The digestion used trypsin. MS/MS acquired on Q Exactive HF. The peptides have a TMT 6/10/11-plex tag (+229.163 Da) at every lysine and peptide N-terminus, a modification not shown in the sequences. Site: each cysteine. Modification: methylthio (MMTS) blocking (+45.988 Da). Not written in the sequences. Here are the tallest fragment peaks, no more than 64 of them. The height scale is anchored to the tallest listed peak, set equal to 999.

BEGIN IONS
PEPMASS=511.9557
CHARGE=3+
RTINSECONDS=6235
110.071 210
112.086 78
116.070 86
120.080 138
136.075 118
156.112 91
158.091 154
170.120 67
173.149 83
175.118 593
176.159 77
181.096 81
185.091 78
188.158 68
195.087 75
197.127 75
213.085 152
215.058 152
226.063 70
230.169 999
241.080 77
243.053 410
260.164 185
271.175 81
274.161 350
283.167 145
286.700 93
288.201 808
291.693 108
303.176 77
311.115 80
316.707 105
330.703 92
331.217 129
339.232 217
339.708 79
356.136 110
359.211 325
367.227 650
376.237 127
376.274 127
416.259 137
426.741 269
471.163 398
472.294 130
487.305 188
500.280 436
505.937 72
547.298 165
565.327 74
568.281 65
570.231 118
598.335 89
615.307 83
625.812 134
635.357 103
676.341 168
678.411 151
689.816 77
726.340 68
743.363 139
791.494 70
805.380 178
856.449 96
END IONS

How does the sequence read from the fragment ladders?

The precursor has m/z 511.9557 and charge 3+, which gives a neutral mass of 1532.845 Da.

y ladder as read from the C-terminus, with water plus a proton (19.018) as the base:
y1 175.118: +156.100 = R
y2 288.201: +113.083 = L/I
y4 500.280: +212.079 = a gap, perhaps D + P
y5 615.307: +115.027 = D
y6 743.363: +128.056 = Q
y7 856.449: +113.086 = L/I
From the final y ion to the full peptide (MH+): 677.40 = a gap, left open

The b ladder begins at 1.007 (a proton) and is read from the N-terminus:
b1 367.227: +366.220 = H with the terminal +229.16
b3 565.327: +198.100 = a gap, perhaps P + T
b4 678.411: +113.084 = L/I
b5 791.494: +113.083 = L/I

From these steps alone: H[gap 198.100]LLQD[gap 212.079]LR. L is written for L/I.

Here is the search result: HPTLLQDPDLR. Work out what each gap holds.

198.100 = PT (calculated 198.100)
212.079 = PD (calculated 212.080)
Peptide mass: 1532.851 Da (calculated).

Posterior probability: 99%
Labelled peaks: y1 = 175.118, y2 = 288.201, y4 = 500.280, y5 = 615.307, y6 = 743.363, y7 = 856.449, b1 = 367.227, b3 = 565.327, b3++ = 283.167, b4 = 678.411, b4++ = 339.708, b5 = 791.494, y1-NH3 = 158.091, y2-NH3 = 271.175, y6-NH3 = 726.340, b3-H2O++ = 274.161, b4-H2O++ = 330.703, a1 = 339.232, DP-CO internal = 185.091, DP internal = 213.085, imm. H = 110.071, imm. R-NH3 = 112.086, cleaved tag = 230.169